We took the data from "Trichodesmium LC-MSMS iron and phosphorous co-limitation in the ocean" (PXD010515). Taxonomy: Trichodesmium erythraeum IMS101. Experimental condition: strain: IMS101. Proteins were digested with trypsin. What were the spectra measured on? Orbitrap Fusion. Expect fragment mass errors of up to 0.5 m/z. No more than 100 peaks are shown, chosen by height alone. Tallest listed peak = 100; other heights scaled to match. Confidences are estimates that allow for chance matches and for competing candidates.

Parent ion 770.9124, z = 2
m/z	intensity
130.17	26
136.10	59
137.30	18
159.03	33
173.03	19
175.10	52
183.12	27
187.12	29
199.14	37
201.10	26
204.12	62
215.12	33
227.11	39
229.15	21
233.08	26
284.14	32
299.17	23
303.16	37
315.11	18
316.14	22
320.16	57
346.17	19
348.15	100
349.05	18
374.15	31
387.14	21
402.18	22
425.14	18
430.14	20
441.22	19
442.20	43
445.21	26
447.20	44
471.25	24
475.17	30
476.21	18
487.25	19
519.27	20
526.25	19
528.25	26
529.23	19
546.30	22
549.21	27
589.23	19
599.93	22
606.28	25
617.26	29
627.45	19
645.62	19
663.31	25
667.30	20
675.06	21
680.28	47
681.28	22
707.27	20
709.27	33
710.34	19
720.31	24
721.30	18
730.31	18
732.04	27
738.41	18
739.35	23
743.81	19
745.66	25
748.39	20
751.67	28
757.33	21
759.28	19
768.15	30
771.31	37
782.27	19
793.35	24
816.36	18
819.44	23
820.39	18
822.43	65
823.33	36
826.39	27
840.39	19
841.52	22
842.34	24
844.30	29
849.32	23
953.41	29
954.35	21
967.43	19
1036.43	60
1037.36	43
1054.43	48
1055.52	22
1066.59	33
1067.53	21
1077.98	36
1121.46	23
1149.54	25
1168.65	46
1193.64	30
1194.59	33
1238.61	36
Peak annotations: 136.10 imm. Y, 183.12 a2, 187.12 y2-NH3, 204.12 y2, 303.16 y3, 320.16 a3, 348.15 b3, 374.15 y4, 445.21 b4, 487.25 y5, 528.25 b5-H2O, 546.30 b5, 709.27 b6, 710.34 b6 M+1, 822.43 b7, 823.33 b7 M+1, 953.41 b8, 954.35 b8 M+1, 1036.43 b9-H2O, 1037.36 b9-H2O M+1, 1054.43 b9, 1055.52 b9 M+1, 1149.54 b10-H2O, 1193.64 y11, 1238.61 b11
Possible sequences: {"[-17.0265]-QVHPTYLMTLAVGK": "confident"}
Calculated mass: 1539.8119 Da; Error: -1.1 ppm; Matched intensity: 34%; Bonds covered: 10 of 13; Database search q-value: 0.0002; Source protein: Aminopeptidase N (Tery_0295, Q119P9); Measured neutral mass: 1539.810 Da